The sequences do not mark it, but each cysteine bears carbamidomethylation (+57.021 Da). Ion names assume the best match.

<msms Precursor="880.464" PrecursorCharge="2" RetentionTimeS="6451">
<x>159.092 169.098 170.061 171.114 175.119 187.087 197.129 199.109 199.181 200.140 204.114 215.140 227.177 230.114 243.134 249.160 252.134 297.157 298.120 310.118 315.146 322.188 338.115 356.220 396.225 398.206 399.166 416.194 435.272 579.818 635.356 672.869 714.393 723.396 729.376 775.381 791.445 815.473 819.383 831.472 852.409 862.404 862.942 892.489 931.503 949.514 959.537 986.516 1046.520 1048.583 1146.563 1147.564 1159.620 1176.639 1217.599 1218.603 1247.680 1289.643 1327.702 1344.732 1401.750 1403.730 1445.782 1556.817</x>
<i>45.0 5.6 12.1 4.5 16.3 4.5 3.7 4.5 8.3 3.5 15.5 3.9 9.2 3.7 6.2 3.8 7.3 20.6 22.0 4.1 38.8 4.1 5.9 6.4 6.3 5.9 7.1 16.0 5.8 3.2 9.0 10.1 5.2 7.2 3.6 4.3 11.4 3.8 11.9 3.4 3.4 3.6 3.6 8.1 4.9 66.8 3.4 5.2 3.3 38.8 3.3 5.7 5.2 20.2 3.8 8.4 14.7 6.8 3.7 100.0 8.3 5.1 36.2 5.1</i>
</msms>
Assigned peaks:
- y1, 175.119
- y2, 322.188
- y3, 435.272
- y5, 635.356
- y7, 791.445
- y8, 892.489
- y9, 949.514
- y10, 1048.583
- y11, 1176.639
- y12, 1247.680
- y13, 1344.732
- y13 2+, 672.869
- y14, 1445.782
- y14 2+, 723.396
- b2, 315.146
- b3, 416.194
- y9-H2O, 931.503
- y11-NH3, 1159.620
- y11-H2O 2+, 579.818
- y13-NH3, 1327.702
- y14-H2O 2+, 714.393
- y15-NH3, 1556.817
- b2-NH3, 298.120
- b3-NH3, 399.166
- PA internal, 169.098
- VA internal, 171.114
- TP internal, 199.109
- EL-CO internal, 215.140
- QT internal, 230.114
- EL internal, 243.134
- PAQ internal, 297.157
- PAQV internal, 396.225
- QTPA internal, 398.206
- imm(W), 159.092
Proposed sequence: WQTPAQVGTGVAELFR
Reliability: almost certain
Protein match: Alcohol dehydrogenase (101745613, A0A8R2AKQ0) | Protein's organism: Bombyx mori | Order not fixed by the main ion series: W1-Q2, G10-V11, A12-E13

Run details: Material from Bombyx mori was analysed. Protease used: trypsin. Note that the data were acquired on Orbitrap Exploris 480 with HCD fragmentation.